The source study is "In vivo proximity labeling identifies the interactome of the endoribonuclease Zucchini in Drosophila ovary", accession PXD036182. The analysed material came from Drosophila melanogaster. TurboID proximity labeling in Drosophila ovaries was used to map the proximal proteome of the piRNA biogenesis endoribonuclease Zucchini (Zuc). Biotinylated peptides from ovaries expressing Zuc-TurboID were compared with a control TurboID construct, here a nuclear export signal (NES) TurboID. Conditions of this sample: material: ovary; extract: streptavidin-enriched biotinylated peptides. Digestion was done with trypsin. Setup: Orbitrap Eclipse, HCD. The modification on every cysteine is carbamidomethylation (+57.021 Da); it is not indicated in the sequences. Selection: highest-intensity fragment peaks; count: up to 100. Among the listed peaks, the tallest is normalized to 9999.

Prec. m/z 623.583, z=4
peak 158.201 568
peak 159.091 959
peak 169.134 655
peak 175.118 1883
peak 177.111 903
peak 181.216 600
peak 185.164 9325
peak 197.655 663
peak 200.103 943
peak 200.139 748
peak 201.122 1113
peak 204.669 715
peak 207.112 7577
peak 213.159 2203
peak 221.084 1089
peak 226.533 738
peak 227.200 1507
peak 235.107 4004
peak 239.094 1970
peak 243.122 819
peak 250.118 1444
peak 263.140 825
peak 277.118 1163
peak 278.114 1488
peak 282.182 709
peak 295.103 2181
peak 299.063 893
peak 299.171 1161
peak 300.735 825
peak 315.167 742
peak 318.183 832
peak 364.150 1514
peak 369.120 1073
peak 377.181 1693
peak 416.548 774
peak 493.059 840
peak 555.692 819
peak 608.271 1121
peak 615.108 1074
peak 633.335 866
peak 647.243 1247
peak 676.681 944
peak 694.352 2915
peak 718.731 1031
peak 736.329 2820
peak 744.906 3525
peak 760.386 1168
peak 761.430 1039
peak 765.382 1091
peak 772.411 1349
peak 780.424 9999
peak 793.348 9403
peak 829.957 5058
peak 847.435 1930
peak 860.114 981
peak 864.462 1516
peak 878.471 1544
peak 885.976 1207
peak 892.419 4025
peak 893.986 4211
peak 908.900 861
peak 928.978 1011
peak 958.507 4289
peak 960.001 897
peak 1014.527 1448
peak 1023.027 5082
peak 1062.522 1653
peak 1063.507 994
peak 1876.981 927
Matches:
1. VISFEEQVAGIRFHLANIYER [almost certain, 99%]
Mods: none | Monoisotopic mass: 2490.3019 Da | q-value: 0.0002 | Protein: COP9 signalosome complex subunit 4 (CSN4, Q9V345) | Organism: Drosophila melanogaster | Order not fixed by the main ion series: V1-I2, S3-F4, G10-H14, N17-E20
Peak labels: 175.118: y1 | 185.164: a2 | 201.122: IS internal | 207.112: SF-CO internal | 213.159: b2 | 235.107: SF internal | 277.118: FE internal | 282.182: b3-H2O | 299.171: QVA internal | 364.150: SFE internal | 694.352: y5 | 744.906: y12 2+ | 760.386: y19 3+ | 765.382: y6 | 780.424: y13 2+ | 829.957: y14 2+ | 878.471: y7 | 893.986: y15 2+ | 958.507: y16 2+ | 1023.027: y17 2+
Probable second peptide in the scan: NYVFVAIGIVGGACSDVK (3+), giving 278.114: b2 | 377.181: b3 | 608.271: y5 | 736.329: y7 | 793.348: y8 | 864.462: b8 | 892.419: y9 | 1062.522: y11